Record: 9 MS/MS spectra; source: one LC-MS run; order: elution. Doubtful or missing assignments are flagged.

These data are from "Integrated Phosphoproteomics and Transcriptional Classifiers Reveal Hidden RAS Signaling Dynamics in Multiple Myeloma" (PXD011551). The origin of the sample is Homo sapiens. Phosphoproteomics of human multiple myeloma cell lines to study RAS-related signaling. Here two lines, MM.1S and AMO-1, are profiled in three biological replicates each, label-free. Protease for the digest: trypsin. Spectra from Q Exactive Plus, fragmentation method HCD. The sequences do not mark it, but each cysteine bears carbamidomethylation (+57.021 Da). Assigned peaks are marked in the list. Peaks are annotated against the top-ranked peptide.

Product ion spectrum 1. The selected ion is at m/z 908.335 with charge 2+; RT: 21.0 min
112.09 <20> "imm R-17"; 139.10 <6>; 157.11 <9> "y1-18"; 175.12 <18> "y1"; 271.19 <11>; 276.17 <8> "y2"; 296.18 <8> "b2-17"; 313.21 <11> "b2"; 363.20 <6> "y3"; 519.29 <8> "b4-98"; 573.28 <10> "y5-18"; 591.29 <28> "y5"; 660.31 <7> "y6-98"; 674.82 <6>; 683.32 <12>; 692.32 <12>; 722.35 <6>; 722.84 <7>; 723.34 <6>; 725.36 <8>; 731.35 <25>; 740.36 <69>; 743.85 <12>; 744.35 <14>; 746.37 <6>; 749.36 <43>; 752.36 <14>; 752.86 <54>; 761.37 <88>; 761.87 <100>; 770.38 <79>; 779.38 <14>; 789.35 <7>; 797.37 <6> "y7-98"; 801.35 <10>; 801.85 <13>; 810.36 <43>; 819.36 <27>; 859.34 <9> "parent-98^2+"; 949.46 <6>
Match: RRHS(ph)HS(ph)HS(ph)PMSTR
Match probability: 85%
Theoretical neutral mass: 1814.6587 Da | Source protein: Transformer-2 protein homolog beta (TRA2B, P62995) | Position in protein: 92-104 | Protein's organism: Homo sapiens | Neutral mass: 1814.655 Da

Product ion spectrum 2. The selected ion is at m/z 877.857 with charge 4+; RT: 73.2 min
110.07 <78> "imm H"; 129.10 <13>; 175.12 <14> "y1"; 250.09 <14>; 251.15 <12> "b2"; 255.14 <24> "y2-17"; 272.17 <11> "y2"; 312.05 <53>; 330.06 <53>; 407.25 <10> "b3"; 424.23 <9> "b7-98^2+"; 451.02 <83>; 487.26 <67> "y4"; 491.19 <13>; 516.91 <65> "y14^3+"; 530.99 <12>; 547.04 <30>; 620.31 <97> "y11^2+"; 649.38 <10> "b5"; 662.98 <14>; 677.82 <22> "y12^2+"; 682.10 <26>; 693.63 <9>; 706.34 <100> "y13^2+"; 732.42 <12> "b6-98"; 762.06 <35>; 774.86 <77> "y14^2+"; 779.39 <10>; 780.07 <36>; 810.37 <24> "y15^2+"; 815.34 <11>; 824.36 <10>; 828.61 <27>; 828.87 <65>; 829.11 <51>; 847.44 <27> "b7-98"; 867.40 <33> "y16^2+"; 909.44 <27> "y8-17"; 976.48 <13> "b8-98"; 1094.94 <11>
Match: LHRIET(ph)DEEES(ph)CDNAHGDANQPARDSQPR selected as M+1
Match probability: 98%
Theoretical neutral mass: 3506.3944 Da | Source protein: Remodeling and spacing factor 1 (RSF1, Q96T23) | Position in protein: 1300-1328 | Protein's organism: Homo sapiens | Neutral mass: 3507.399 Da (M+1 peak)

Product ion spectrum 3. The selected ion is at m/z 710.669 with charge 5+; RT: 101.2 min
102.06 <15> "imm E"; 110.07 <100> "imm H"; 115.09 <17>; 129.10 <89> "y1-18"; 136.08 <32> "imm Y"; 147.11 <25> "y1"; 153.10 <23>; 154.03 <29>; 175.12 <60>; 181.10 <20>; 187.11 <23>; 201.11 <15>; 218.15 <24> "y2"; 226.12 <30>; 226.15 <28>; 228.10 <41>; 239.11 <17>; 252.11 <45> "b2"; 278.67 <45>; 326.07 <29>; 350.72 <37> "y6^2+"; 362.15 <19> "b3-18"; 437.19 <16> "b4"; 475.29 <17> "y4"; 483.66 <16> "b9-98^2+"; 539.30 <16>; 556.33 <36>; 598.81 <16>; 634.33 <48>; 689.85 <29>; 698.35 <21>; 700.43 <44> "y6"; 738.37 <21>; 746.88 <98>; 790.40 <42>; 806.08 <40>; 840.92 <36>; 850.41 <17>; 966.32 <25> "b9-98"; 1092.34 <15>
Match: HNQGDS(ph)DDDVEETHPMDGNDS(ph)DYDPKKEAK selected as M+1
Match probability: 25%
Alternatives: HNQGDS(ph)DDDVEET(ph)HPMDGNDSDYDPKKEAK selected as M+1, 20%; HNQGDS(ph)DDDVEETHPMDGNDSDY(ph)DPKKEAK selected as M+1, 10%
Neutral mass: 3548.309 Da (M+1 peak)

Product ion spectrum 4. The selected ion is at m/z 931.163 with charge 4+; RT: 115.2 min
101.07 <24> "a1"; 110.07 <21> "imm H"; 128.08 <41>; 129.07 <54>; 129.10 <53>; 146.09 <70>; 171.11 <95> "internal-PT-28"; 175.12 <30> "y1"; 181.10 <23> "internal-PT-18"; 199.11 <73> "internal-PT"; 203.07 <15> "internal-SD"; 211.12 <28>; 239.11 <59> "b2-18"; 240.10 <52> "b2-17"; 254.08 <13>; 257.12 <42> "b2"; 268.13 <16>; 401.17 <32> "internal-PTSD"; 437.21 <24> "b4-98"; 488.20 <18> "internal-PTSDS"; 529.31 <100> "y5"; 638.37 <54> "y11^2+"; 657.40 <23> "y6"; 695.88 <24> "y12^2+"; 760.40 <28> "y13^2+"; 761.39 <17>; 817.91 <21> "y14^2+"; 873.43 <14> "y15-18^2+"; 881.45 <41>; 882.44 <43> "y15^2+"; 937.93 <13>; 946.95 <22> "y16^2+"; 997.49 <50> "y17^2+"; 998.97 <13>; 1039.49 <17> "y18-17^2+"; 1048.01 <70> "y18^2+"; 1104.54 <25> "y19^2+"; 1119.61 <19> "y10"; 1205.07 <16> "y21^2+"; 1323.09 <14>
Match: QQPT(ph)PTSDSSSDSNLTTEEDEDRPEVHKPISGR selected as M+2
Match probability: 35%
Alternatives: QQPTPTS(ph)DSSSDSNLTTEEDEDRPEVHKPISGR selected as M+2, 10%; QQPTPTSDS(ph)SSDSNLTTEEDEDRPEVHKPISGR selected as M+2, 10%; QQPTPTSDSS(ph)SDSNLTTEEDEDRPEVHKPISGR selected as M+2, 10%
Neutral mass: 3720.623 Da (M+2 peak)

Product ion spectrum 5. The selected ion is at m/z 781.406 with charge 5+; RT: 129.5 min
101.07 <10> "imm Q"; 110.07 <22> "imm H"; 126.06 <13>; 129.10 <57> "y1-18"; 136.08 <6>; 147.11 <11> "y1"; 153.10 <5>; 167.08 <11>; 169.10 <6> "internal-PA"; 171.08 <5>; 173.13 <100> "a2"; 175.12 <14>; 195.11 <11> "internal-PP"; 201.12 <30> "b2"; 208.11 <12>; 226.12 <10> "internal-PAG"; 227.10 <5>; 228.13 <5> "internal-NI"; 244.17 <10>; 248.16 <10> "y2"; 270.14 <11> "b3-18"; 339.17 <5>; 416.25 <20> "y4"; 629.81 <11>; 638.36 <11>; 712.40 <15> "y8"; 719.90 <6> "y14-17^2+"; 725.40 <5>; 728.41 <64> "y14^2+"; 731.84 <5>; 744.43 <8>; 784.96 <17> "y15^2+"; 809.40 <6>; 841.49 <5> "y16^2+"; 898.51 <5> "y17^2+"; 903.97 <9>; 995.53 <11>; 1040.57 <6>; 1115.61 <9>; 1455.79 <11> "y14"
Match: TVSSPPTS(ph)PRPGSAATVSASTSNIIPPRHQKPAGAPATK selected as M+1
Match probability: 15%
Alternatives: TVSS(ph)PPTSPRPGSAATVSASTSNIIPPRHQKPAGAPATK selected as M+1, 10%; TVS(ph)SPPTSPRPGSAATVSASTSNIIPPRHQKPAGAPATK selected as M+1, 10%
Neutral mass: 3901.994 Da (M+1 peak)

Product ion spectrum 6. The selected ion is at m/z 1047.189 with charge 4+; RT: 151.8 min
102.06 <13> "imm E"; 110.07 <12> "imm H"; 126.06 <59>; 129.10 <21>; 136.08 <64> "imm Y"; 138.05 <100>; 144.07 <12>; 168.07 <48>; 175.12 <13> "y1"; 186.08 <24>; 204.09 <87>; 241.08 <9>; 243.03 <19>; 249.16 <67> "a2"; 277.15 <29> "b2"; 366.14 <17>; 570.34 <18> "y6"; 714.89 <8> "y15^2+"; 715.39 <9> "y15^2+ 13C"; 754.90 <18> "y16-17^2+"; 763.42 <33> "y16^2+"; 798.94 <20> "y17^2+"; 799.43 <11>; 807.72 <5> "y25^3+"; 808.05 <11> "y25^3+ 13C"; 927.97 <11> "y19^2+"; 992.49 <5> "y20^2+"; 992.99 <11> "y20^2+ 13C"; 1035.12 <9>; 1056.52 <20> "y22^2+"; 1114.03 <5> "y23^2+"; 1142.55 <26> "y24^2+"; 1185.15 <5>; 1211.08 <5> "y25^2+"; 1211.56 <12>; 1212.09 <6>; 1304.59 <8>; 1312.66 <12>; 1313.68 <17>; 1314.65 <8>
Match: YLEEDNS(ph)DESDAEGEHGDGAEEEAPPAGPRPGPEPAGLGR selected as M+2
Match probability: 45%
Alternatives: YLEEDNSDES(ph)DAEGEHGDGAEEEAPPAGPRPGPEPAGLGR selected as M+2, 40%
Source protein: Protein unc-93 homolog B1 (UNC93B1, Q9H1C4) | Position in protein: 541-580 | Protein's organism: Homo sapiens | Neutral mass: 4184.727 Da (M+2 peak)

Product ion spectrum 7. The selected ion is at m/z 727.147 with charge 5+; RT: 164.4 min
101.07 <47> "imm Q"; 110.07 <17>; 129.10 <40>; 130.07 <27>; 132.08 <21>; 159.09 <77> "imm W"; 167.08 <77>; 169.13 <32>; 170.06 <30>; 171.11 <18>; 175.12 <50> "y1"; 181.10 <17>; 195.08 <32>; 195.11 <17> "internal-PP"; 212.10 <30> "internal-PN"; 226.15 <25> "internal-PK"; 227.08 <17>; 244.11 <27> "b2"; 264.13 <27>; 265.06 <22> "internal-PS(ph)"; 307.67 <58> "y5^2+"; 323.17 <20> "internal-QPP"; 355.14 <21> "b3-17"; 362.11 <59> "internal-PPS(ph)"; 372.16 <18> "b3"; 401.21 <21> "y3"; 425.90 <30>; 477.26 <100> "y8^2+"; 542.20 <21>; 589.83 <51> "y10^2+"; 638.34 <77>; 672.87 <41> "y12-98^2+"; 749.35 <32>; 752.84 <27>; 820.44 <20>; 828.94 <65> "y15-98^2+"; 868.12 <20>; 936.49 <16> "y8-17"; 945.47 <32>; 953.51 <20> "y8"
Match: WGQPPS(ph)PTPVPRPPDADPNTPS(ph)PKPLEGRPER selected as M+2
Match probability: 55%
Alternatives: WGQPPSPT(ph)PVPRPPDADPNTPS(ph)PKPLEGRPER selected as M+2, 30%
Source protein: Chromodomain-helicase-DNA-binding protein 4 (CHD4, Q14839) | Position in protein: 510-541 | Protein's organism: Homo sapiens | Neutral mass: 3630.699 Da (M+2 peak)

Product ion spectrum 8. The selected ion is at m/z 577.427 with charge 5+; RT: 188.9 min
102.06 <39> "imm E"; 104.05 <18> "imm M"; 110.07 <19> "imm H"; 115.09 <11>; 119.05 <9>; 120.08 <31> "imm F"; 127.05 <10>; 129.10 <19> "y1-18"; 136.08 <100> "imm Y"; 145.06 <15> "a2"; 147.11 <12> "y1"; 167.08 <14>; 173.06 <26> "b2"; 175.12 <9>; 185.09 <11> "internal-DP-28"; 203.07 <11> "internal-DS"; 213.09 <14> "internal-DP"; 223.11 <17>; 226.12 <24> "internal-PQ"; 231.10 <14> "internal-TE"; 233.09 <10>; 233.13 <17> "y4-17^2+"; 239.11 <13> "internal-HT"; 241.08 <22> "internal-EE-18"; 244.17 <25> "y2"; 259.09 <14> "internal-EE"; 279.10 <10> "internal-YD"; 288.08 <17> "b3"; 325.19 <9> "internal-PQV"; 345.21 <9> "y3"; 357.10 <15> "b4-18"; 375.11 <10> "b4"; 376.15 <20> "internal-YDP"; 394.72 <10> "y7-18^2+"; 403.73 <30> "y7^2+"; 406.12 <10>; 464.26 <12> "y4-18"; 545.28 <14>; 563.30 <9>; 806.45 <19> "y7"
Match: DGDSYDPYDFS(ph)DTEEEMPQVHTPK selected as M+1
Match probability: 45%
Alternatives: DGDSYDPYDFSDT(ph)EEEMPQVHTPK selected as M+1, 20%; DGDSYDPY(ph)DFSDTEEEMPQVHTPK selected as M+1, 15%; DGDSY(ph)DPYDFSDTEEEMPQVHTPK selected as M+1, 10%
Source protein: DNA replication licensing factor MCM3 (MCM3, P25205) | Position in protein: 701-724 | Protein's organism: Homo sapiens | Neutral mass: 2882.099 Da (M+1 peak)

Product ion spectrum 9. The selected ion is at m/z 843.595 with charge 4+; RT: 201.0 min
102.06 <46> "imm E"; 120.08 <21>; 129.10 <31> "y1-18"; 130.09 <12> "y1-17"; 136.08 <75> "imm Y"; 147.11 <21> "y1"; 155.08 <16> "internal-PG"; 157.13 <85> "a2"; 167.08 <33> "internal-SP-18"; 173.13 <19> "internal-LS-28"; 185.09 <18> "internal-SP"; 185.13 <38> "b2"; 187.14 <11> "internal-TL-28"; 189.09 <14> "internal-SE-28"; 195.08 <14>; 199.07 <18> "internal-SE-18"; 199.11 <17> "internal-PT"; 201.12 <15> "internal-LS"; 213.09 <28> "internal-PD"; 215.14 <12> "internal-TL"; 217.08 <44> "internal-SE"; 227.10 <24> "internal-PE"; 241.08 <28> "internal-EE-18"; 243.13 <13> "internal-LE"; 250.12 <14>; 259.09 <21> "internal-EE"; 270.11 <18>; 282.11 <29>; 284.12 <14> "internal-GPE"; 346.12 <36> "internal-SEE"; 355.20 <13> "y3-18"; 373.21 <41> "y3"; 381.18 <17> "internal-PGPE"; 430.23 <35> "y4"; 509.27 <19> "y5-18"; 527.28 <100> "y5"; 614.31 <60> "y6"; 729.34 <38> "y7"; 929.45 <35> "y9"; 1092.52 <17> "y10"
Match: ALSEEMADTLEEGSAS(ph)PTS(ph)PDYSLDSPGPEK selected as M+1
Match probability: 30%
Alternatives: ALSEEMADTLEEGSAS(ph)PT(ph)SPDYSLDSPGPEK selected as M+1, 5%; ALSEEMADTLEEGS(ph)ASPTS(ph)PDYSLDSPGPEK selected as M+1, 5%; ALSEEMADTLEEGS(ph)AS(ph)PTSPDYSLDSPGPEK selected as M+1, 5%
Neutral mass: 3370.351 Da (M+1 peak)